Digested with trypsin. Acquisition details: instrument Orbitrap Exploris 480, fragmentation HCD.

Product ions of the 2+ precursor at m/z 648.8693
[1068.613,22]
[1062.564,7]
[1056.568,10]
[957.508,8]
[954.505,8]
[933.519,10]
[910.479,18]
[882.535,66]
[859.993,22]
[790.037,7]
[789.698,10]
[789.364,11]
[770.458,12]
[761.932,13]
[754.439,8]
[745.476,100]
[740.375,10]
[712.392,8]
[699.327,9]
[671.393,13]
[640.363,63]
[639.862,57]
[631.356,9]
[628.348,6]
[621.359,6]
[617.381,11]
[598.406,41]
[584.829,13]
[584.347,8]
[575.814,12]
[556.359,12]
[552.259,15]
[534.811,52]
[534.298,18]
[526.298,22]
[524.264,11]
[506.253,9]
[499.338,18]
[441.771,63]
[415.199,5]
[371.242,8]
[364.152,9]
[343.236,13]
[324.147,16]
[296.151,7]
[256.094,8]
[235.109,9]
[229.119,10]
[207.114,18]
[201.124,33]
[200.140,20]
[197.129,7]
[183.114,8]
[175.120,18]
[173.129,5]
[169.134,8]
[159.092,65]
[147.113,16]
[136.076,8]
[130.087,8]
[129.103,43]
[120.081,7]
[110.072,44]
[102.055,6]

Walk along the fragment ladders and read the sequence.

For the precursor at m/z 648.8693 in charge state 2+, the neutral mass is 1295.724 Da.

With water plus a proton (19.018) as the starting point, the y ladder from the C-terminus reads:
y1 147.113: +128.095 = K
y3 343.236: +196.123 = a gap (could be P + V, in either order)
y4 499.338: +156.102 = R
y5 598.406: +99.068 = V
y6 745.476: +147.070 = F
y7 882.535: +137.059 = H
y8 1068.613: +186.078 = W
What remains between the final y ion and the whole peptide (MH+)? 228.12 = a gap (could be D + L/I, or E + V, in either order)

b ladder, starting at 1.007 for a proton, read from the N-terminus:
b2 229.119: +228.112 = a gap (could be D + L/I, or E + V, or M + P, in either order)
b3 415.199: +186.080 = W
b4 552.259: +137.060 = H
b5 699.327: +147.068 = F
b7 954.505: +255.178 = a gap (could be R + V, in either order)
What remains between the final b ion and the whole peptide (MH+, less water)? 324.22 = an unread stretch

Reading, N- to C-terminus: [gap 228.112]WHFVR[gap 196.123]K (unresolved stretches are given as masses).

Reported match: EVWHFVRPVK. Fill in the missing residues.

228.112 = EV (calculated 228.111)
196.123 = PV (calculated 196.121)
The whole peptide comes to 1295.714 Da, against 1295.724 measured.

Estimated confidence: 0.99
Fragment assignments:
a1 102.055
H immonium 110.072
F immonium 120.081
y1-H2O 129.103
y1-NH3 130.087
y1 147.113
W immonium 159.092
internal PV-CO 169.134
internal PV 197.129
a2 201.124
b2 229.119
internal WH-CO 296.151
internal WH 324.147
y3 343.236
b3 415.199
y7++ 441.771
y4 499.338
a4 524.264
y8-NH3++ 526.298
y8++ 534.811
b4 552.259
b9++ 575.814
y9++ 584.347
y5 598.406
prec-H2O++ 639.862
prec-H2O++ 13C 640.363
b5 699.327
y6 745.476
y7 882.535
b7 954.505
y8 1068.613